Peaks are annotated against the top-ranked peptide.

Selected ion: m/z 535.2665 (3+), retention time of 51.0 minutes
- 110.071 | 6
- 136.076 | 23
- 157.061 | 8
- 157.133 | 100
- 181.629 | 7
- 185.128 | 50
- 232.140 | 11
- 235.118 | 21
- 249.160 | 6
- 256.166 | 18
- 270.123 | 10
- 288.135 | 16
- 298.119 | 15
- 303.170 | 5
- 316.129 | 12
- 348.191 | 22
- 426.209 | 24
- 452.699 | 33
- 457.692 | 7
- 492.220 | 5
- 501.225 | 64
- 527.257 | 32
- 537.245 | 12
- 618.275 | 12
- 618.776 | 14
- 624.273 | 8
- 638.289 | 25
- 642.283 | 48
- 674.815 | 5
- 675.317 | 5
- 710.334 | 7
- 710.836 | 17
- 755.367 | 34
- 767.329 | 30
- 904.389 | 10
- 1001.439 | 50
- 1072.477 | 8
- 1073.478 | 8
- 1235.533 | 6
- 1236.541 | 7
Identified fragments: 110.07 [H immonium] | 136.08 [Y immonium] | 157.13 [a2] | 185.13 [b2] | 232.14 [y2] | 235.12 [PH internal] | 256.17 [b3] | 348.19 [AIY internal] | 452.70 [y8²⁺] | 492.22 [y9-H2O²⁺] | 501.23 [y9²⁺] | 618.28 [y11²⁺] | 618.78 [y11²⁺ 13C] | 638.29 [y6] | 674.82 [y12²⁺] | 675.32 [y12²⁺ 13C] | 710.33 [y13²⁺] | 767.33 [y7] | 904.39 [y8] | 1001.44 [y9] | 1072.48 [y10] | 1073.48 [y10 13C] | 1235.53 [y11] | 1236.54 [y11 13C]
Assignment: AIAIYAPHEGGYEGR
How sure: 0.99
Mods: none
Theoretical neutral mass: 1602.7791 Da
Mass error: -0.9 ppm
Protein: NAD(P)H-quinone oxidoreductase subunit N, chloroplastic (ndhN, Q9LVM2)
Location: 74-88
Measured neutral mass: 1602.778 Da

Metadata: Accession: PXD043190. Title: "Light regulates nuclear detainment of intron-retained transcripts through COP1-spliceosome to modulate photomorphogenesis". The sample was sourced from Arabidopsis thaliana. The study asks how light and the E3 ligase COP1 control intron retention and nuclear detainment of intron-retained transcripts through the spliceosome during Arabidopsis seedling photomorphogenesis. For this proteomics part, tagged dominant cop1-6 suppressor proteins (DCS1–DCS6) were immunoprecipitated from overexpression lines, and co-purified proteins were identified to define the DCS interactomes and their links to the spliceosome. Conditions of this sample: genotype: DCS2 overexpression (YFP tag); treatment: immunoprecipitation bait DCS2 (YFP tag). enzyme=trypsin. The instrument in this experiment was Orbitrap Fusion; ions were fragmented by HCD.